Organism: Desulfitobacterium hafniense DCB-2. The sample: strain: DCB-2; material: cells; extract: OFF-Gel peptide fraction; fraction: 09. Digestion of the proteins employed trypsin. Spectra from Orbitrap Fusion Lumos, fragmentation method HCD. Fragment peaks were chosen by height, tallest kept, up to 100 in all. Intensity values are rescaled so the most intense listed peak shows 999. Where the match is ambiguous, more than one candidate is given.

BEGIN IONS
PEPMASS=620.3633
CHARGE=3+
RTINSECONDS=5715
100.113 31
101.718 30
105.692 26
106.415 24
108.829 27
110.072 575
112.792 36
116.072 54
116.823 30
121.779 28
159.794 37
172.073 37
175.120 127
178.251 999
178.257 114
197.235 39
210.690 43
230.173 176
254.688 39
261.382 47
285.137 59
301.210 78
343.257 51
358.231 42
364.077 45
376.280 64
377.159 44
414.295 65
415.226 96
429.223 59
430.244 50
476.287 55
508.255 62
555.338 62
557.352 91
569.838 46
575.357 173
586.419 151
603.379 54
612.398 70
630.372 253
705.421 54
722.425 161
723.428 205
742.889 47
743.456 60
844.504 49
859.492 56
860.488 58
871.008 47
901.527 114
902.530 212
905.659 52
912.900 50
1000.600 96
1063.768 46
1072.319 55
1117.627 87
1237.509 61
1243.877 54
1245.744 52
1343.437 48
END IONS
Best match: [TMT6plex]-AISEITGVHFVTISR
Posterior probability: 0.99
Also possible: none
PTMs: a TMT 6/10/11-plex tag on the N-terminus
Elemental formula: C81[13C]4H140N21[15N]O24
Bond coverage: 11 of 14
Protein match: Transcriptional regulator, Crp/Fnr family (Dhaf_0709, B8FVY7)
Observed mass: 1858.068 Da
Order not shown by the fragments: S3-E4, T12-S14
Peak assignments: [(110.072, "Imm-H"), (175.120, "y1"), (230.173, "cleaved tag"), (301.210, "b1"), (414.295, "b2"), (430.244, "y7^2"), (476.287, "y4"), (575.357, "y5"), (630.372, "b4"), (722.425, "y6"), (743.456, "b5"), (844.504, "b6"), (859.492, "y7"), (860.488, "y7 M+1"), (901.527, "b7"), (1000.600, "b8")]